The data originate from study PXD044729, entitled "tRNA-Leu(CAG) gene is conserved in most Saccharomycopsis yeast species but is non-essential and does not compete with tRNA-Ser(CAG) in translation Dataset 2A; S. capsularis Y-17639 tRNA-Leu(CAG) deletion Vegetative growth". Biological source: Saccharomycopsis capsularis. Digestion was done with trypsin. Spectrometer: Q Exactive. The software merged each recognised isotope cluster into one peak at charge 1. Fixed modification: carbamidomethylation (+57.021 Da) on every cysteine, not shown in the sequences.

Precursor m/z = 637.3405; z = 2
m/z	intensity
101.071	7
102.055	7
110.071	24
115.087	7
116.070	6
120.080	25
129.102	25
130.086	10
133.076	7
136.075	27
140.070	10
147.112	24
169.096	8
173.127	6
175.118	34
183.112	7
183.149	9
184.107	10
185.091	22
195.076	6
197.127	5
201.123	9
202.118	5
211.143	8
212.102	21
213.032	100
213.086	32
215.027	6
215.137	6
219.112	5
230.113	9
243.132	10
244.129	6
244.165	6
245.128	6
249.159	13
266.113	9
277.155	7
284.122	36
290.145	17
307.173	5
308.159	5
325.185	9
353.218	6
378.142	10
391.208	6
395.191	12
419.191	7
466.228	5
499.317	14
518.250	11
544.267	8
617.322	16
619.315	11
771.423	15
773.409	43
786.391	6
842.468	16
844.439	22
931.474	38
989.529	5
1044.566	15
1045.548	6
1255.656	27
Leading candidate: QTLSAGVVVEDR (prob. 99%)
Modifications: none
Precursor error: -0.7 ppm
Intensity explained: 32%
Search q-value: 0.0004
Protein: FK506-binding protein (DASC09_050440, A0AAV5QSK6)
Protein positions: 302-313
Measured neutral mass: 1272.666 Da
Stretches of unproven order: Q1-T2, G6-V7
Fragment annotation: 101.071 = a1, 102.055 = imm. E, 175.118 = y1, 202.118 = a2, 212.102 = b2-H2O, 213.086 = b2-NH3, 230.113 = b2, 290.145 = y2, 325.185 = b3-H2O, 419.191 = y3, 518.250 = y4, 617.322 = y5, 773.409 = y7, 844.439 = y8, 931.474 = y9, 1044.566 = y10